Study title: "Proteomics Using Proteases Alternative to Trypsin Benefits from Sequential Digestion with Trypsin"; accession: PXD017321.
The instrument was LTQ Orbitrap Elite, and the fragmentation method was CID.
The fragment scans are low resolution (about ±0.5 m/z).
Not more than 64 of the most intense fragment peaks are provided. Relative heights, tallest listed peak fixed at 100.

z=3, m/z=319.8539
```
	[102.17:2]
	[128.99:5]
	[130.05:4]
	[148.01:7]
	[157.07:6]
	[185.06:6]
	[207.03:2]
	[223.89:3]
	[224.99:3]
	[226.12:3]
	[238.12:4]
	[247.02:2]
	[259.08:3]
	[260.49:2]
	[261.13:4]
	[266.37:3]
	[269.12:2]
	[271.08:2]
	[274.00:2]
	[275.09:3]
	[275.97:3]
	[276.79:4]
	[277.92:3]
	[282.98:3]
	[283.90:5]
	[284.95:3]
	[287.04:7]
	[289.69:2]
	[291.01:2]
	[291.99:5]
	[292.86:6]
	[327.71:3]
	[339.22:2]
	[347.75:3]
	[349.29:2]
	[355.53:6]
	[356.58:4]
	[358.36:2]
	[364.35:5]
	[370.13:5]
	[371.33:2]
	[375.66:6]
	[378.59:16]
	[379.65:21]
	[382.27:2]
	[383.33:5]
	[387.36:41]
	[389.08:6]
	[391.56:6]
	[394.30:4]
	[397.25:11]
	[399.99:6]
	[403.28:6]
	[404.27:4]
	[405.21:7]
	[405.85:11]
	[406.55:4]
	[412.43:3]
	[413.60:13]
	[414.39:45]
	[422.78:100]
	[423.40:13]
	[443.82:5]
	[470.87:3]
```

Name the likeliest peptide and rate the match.
  LANKRVQE (confidence 99%)

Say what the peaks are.
  148.01 y1
  185.06 b2
  378.59 y6-H2O++ or y6-NH3++
  387.36 y6++
  405.85 b7++
  413.60 y7-H2O++
  422.78 y7++

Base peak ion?
m/z 422.78 corresponds to y7++, i.e. the last 7 residues (ANKRVQE), charge 2+.